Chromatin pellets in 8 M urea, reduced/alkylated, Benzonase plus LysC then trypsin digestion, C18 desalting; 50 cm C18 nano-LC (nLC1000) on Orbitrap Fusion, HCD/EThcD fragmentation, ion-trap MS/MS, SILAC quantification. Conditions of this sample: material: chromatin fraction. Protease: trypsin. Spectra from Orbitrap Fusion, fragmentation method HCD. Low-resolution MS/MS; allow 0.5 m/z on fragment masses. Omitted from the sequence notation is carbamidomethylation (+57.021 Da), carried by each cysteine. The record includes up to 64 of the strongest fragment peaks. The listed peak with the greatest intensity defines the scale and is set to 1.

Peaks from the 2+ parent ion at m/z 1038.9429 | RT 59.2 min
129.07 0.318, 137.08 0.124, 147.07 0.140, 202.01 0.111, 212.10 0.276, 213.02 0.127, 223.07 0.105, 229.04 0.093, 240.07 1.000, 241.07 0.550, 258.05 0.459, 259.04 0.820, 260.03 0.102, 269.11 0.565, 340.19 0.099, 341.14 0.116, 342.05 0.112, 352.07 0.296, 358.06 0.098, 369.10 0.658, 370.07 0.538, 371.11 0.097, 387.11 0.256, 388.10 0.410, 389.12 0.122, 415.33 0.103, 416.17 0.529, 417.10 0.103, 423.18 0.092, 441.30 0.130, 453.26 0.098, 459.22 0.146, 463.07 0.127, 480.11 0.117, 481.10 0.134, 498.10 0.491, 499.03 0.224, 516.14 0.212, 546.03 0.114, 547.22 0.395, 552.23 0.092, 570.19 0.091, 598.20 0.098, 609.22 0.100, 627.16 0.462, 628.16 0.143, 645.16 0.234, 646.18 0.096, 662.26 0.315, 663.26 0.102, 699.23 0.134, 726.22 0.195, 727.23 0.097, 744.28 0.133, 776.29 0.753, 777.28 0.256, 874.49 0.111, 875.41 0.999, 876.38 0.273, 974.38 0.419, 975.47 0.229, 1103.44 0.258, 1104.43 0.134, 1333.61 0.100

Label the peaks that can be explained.
y2 +GK[Label:13C(6)15N(2)] at 212.10 | y3 +G at 269.11 | y4 +F at 416.17 | y5 +M at 547.22 | y6 +D at 662.26 | y7 +N at 776.29 | y8 +V at 875.41 | y10 +EV at 1103.44 | y10++ at 552.23 | y12 +DD at 1333.61 | b2 +EQ at 258.05 | b3 +E at 387.11 | b4 +E at 516.14 | b5 +E at 645.16 | b6 +V at 744.28 | y1-H2O at 137.08 | b2-H2O at 240.07 | b3-H2O at 369.10 | b4-H2O at 498.10 | b5-H2O at 627.16 | b6-H2O at 726.22 | y9 or b8 at 974.38 | y4 13C at 417.10 | b5 13C at 646.18 | y6 13C at 663.26 | y7 13C at 777.28 | y8 13C at 876.38 | y10 13C at 1104.43

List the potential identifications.
EQEEEVDDEVVNDMFGGK[Label:13C(6)15N(2)], probability 99%